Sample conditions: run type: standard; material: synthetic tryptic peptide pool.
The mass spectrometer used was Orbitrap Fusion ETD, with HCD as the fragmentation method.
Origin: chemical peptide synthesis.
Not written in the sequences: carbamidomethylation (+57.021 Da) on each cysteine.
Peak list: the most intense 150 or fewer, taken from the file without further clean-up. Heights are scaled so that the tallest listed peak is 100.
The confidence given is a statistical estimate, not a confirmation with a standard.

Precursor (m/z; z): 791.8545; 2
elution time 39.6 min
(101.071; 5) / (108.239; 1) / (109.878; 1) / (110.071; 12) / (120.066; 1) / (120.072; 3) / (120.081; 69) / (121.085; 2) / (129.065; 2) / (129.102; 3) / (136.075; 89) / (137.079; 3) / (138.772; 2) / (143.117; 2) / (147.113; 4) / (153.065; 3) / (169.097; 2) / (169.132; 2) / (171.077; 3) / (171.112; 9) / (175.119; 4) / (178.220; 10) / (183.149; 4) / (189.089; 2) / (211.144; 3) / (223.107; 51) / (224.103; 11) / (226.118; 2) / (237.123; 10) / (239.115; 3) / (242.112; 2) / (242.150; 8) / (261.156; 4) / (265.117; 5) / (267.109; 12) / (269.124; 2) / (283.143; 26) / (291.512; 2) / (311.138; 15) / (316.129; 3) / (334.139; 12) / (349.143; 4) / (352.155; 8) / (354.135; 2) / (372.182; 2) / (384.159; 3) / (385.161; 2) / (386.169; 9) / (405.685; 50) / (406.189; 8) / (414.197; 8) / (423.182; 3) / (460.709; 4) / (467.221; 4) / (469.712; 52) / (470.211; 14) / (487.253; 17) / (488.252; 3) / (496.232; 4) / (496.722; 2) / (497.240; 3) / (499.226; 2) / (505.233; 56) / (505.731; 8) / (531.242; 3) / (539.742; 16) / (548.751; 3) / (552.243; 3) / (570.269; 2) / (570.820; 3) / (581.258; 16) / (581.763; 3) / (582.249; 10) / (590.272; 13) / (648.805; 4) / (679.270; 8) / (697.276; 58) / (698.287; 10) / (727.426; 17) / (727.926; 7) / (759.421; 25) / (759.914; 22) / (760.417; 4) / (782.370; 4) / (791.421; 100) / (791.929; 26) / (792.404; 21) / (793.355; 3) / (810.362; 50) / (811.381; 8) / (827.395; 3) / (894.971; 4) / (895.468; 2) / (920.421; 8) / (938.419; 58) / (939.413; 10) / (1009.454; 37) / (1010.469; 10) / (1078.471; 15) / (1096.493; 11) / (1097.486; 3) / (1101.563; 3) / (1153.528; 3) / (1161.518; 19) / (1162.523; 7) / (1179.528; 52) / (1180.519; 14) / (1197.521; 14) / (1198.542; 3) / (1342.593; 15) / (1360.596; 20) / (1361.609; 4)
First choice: HESLDDLQASTYFG
Probability correct: 99%
Theoretical neutral mass: 1581.6947 Da; Mass error: -0.2 ppm; Explained intensity: 70%; Cleavages seen: 11 of 13; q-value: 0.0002; Observed mass: 1581.694 Da; Specificity: one end was not made by the enzyme; Stretches of unproven order: H1-E2, F13-G14
Peak labels:
223.107 → y(2)
386.169 → y(3)
267.109 → b(2)
354.135 → b(3)
467.221 → b(4)
582.249 → b(5)
697.276 → b(6)
810.362 → b(7)
405.685 → b(7)++
938.419 → b(8)
469.712 → b(8)++
1009.454 → b(9)
505.233 → b(9)++
1096.493 → b(10)
548.751 → b(10)++
1197.521 → b(11)
1360.596 → b(12)
679.270 → b(6)-H2O
920.421 → b(8)-H2O
460.709 → b(8)-H2O++
496.232 → b(9)-H2O++
496.722 → b(9)-NH3++
1078.471 → b(10)-H2O
539.742 → b(10)-H2O++
1179.528 → b(11)-H2O
590.272 → b(11)-H2O++
1342.593 → b(12)-H2O
239.115 → a(2)
782.370 → a(7)
171.077 → internal ST-H2O
189.089 → internal ST
237.123 → internal TY-CO
242.150 → internal LQ
265.117 → internal TY
283.143 → internal YF-CO
311.138 → internal YF
334.139 → internal STY-H2O
352.155 → internal STY
423.182 → internal ASTY
101.071 → Q immonium
110.071 → H immonium
120.081 → F immonium
136.075 → Y immonium
121.085 → F immonium isotope
137.079 → Y immonium isotope
406.189 → b(7)++ isotope
470.211 → b(8)++ isotope
505.731 → b(9)++ isotope
698.287 → b(6) isotope
939.413 → b(8) isotope
1010.469 → b(9) isotope
1097.486 → b(10) isotope
1180.519 → b(11)-H2O isotope
1198.542 → b(11) isotope
1361.609 → b(12) isotope